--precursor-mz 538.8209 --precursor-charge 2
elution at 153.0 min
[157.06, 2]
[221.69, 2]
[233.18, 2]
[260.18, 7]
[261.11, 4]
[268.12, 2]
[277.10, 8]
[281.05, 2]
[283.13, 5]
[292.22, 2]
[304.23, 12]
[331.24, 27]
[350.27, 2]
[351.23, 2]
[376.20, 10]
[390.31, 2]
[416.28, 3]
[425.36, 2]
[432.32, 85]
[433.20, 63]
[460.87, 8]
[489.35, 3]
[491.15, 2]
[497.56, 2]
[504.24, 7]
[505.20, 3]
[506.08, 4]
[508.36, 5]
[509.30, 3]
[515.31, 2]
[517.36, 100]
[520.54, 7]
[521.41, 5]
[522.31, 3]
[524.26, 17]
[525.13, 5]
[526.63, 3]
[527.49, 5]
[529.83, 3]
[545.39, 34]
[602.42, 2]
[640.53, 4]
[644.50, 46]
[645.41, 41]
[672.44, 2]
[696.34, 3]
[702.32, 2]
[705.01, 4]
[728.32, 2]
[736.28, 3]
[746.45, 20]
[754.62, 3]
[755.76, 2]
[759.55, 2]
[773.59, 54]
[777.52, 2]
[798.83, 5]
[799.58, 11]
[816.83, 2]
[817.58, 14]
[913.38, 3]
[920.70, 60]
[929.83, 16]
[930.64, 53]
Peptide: [+43.0058]-LFEVITALK - 0.90
Monoisotopic mass: 1075.6277 Da
Precursor mass error: -0.5 ppm
Intensity explained: 53%
Backbone bonds with an ion: 8 of 8
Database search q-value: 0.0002
Neutral mass: 1075.627 Da
Residues the ladder does not order: none
Ion assignments: y4 (432.32), y8 (920.70), y7 (773.59), b8 (930.64), y6 (644.50), y5 (545.39), y3 (331.24), b6 (746.45), b7 (817.58), b2 (304.23), b7-18 (799.58), y8^2 (460.87), y2 (260.18), y5-18 (527.49), precursor-18^2 (529.83)

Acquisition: Species sampled: Bacillus subtilis subsp. subtilis str. 168. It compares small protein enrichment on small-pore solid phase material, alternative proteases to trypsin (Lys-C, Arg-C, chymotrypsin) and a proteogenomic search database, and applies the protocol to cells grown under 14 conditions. Sample conditions: strain: 168 trp+; material: cells; extract: Lys-C digest; method: LTQ Orbitrap Elite, CID. The proteins were cleaved with trypsin. The peptide ions were fragmented by CID. The fragment scans are low resolution (about ±0.5 m/z).